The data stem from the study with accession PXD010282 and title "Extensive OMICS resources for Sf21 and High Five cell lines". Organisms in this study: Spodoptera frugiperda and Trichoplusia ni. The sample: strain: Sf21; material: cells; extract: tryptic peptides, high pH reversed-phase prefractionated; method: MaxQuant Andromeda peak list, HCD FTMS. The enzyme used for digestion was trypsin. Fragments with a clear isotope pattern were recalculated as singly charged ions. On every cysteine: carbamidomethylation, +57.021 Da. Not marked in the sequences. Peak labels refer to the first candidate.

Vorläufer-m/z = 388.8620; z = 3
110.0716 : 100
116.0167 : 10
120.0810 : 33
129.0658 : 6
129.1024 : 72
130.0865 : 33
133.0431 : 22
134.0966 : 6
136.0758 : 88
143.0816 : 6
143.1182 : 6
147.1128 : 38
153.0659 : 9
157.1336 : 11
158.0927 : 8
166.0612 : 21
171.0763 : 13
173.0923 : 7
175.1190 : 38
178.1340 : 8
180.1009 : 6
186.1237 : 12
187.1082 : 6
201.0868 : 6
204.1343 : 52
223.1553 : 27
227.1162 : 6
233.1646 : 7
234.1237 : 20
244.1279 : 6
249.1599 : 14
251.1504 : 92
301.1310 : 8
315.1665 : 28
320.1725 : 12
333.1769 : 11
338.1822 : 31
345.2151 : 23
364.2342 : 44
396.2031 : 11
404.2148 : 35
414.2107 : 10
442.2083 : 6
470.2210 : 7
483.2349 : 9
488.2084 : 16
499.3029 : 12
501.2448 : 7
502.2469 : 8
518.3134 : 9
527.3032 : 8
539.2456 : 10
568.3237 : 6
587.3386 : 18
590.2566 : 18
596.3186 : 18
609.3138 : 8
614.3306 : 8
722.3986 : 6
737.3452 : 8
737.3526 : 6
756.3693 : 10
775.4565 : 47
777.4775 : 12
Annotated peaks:
  147.1128 y1 +K
  204.1343 y2 +G
  333.1769 y3 +E
  404.2148 y4 +A
  251.1504 b2 +LH
  364.2342 b3 +L
  527.3032 b4 +Y
  614.3306 b5 +S
  129.1024 y1-H2O
  130.0865 y1-NH3
  186.1237 y2-H2O
  187.1082 y2-NH3
  315.1665 y3-H2O
  737.3452 y7-CH4SO
  596.3186 b5-H2O
  223.1553 a2
  499.3029 a4
  173.0923 internal AE-CO
  201.0868 internal AE
  414.2107 internal HLY
  501.2448 internal HLYS
  110.0716 immonium H
  136.0758 immonium Y
Best match: LHLYSM(+15.99)AEGK
How sure: 99%
Molecular formula: C51H81N13O16S
Precursor mass error: -0.3 ppm
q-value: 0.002
Precursor neutral mass: 1163.564 Da